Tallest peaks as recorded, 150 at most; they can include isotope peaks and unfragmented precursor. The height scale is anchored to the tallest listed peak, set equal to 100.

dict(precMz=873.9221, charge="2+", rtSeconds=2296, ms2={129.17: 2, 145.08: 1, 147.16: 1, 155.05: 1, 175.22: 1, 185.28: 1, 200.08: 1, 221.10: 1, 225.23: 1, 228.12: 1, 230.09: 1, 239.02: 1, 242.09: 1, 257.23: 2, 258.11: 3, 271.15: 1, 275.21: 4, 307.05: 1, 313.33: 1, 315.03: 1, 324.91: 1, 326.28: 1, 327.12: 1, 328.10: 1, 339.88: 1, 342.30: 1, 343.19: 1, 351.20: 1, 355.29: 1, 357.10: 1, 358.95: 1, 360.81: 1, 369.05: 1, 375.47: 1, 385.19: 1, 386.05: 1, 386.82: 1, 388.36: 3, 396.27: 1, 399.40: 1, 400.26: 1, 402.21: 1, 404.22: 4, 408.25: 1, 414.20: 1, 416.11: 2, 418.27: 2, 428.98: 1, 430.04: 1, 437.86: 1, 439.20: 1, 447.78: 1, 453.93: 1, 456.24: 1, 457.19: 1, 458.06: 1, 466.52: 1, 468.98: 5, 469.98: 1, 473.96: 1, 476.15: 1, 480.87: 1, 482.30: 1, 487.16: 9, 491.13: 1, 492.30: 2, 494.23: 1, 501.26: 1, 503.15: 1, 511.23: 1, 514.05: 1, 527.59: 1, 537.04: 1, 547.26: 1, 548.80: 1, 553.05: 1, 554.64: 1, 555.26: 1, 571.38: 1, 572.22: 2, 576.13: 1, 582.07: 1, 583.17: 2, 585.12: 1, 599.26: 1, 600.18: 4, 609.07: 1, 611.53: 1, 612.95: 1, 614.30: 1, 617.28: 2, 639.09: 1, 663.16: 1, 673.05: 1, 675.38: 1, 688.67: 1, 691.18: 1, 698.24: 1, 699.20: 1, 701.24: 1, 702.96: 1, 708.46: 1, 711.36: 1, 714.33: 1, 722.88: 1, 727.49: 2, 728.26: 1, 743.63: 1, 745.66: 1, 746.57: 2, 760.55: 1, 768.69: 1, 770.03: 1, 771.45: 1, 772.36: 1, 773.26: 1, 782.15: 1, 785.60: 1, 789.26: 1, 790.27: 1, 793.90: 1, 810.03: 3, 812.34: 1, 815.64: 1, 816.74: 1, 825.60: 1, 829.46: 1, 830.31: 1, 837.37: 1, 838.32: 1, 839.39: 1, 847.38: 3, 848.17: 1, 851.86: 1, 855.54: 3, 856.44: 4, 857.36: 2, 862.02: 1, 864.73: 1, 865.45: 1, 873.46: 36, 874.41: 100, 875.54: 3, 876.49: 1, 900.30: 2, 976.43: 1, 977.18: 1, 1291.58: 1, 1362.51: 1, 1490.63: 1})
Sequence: KKGAAWEEPSSGN[Deamidated]GTAR, probability 95%
Modified residues: deamidation on N13; Error: -2.1 ppm; Matched intensity: 10%; Cleavages seen: 10 of 16; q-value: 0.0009; Organism: Mus musculus; Order not fixed by the main ion series: G3-A4, W6-E7, P9-S10, G12-N13, G14-A16
Assigned peaks:
175.22,y1
404.22,y4
576.13,y6
663.16,y7
847.38,y9
976.43,y10
1291.58,y12
1362.51,y13
1490.63,y15
810.03,y16++
257.23,b2
385.19,b4
456.24,b5
771.45,b7
900.30,b8
228.12,y2-H2O
501.26,y5-H2O
829.46,y9-H2O
830.31,y9-NH3
439.20,b5-NH3
614.30,a6
864.73,parent-H2O++
457.19,b5 13C

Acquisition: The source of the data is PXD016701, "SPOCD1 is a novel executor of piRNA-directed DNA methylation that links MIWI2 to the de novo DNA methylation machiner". The sample was prepared from Mus musculus. Proteolysis was carried out with trypsin. MS/MS on Orbitrap Fusion Lumos, fragmentation by HCD. Low-resolution MS/MS; allow 0.5 m/z on fragment masses.